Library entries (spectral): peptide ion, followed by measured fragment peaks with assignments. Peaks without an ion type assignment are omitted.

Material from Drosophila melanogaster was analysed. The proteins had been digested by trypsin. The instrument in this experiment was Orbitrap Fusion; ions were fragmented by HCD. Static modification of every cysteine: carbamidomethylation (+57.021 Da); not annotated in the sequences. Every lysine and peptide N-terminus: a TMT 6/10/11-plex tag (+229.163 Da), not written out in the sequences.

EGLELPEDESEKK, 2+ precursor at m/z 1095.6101
230.170 67 tag ion
331.217 12 a1
359.212 22 b1
376.275 14 y1
416.234 23 b2
501.323 17 a3
529.318 27 b3
630.365 21 a4
658.361 100 b4
710.392 9 y8++
710.891 15 y8++ 13C
733.532 25 y2
743.450 14 a5
771.444 40 b5
862.578 6 y3
949.609 12 y4
1078.649 24 y5
1087.104 20 prec-NH3++
1112.568 14 b8
1193.677 7 y6
1194.682 9 y6 13C
1241.606 6 b9
1322.719 6 y7
1419.773 36 y8
1532.855 10 y9
Confidence: 0.99

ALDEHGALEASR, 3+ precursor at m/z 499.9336
110.071 100 imm. H
112.087 3 imm. R-NH3
157.133 2 int(AL-CO)
158.092 7 y1-NH3
167.093 2 int(HG-CO)
175.119 17 y1
185.128 2 int(AL)
195.087 3 int(HG)
229.118 1 int(LD)
230.170 10 tag ion
242.150 3 int(GAL)
243.134 5 int(LE)
245.124 6 y2-NH3
249.098 4 int(EH-H2O)
262.151 2 y2
267.108 5 int(EH)
273.212 3 a1
301.207 10 b1
306.119 2 int(EHG-H2O)
314.171 2 int(ALE)
316.161 4 y3-NH3
324.130 1 int(EHG)
333.188 8 y3
371.192 3 int(GALE)
386.296 2 a2
389.208 1 b5-H2O++
398.213 12 b5++
414.291 7 b2
417.719 2 b6-H2O++
420.719 5 y8++
426.724 13 b6++
444.220 1 y4-H2O
462.232 5 y4
529.318 56 b3
575.315 9 y5
630.366 14 a4
646.351 10 y6
658.361 34 b4
685.363 3 y7-H2O
703.373 37 y7
Confidence: 0.99

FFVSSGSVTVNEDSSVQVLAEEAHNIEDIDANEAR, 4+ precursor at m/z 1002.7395
110.071 100 imm. H
120.081 94 imm. F
175.119 21 y1
230.170 74 tag ion
524.306 23 b2
560.279 57 y5
623.375 44 b3
675.305 19 y6
710.406 25 b4
788.391 37 y7
797.443 18 b5
836.455 65 b6-H2O
854.461 39 b6
903.415 25 y8
923.481 40 b7-H2O
941.492 74 b7
1032.458 27 y9
1040.561 25 b8
1123.599 32 b9-H2O
1259.587 20 y11
1396.651 22 y12
1467.682 20 y13
1796.800 31 y16
Confidence: 0.99

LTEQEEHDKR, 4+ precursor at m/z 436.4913
110.071 51 imm. H
175.119 32 y1
230.170 100 tag ion
266.691 52 y2++
315.259 28 a1
343.253 42 b1
392.734 31 y4++
396.151 13 int(EEH)
426.291 24 b2-H2O
444.302 54 b2
457.254 25 y5++
521.776 18 y6++
532.375 16 y2
545.346 13 a3
573.343 20 b3
Confidence: 0.99

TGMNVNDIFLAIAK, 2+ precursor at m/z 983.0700
120.081 42 imm. F
230.170 100 tag ion
376.276 85 y1
447.312 21 y2
491.286 8 a3
519.280 13 b3
560.398 8 y3
631.435 10 y4
633.321 23 b4
704.398 9 a5
732.390 7 b5
744.516 9 y5
846.436 7 b6
961.463 33 b7
1074.542 7 b8
1221.615 8 b9
Confidence: 0.99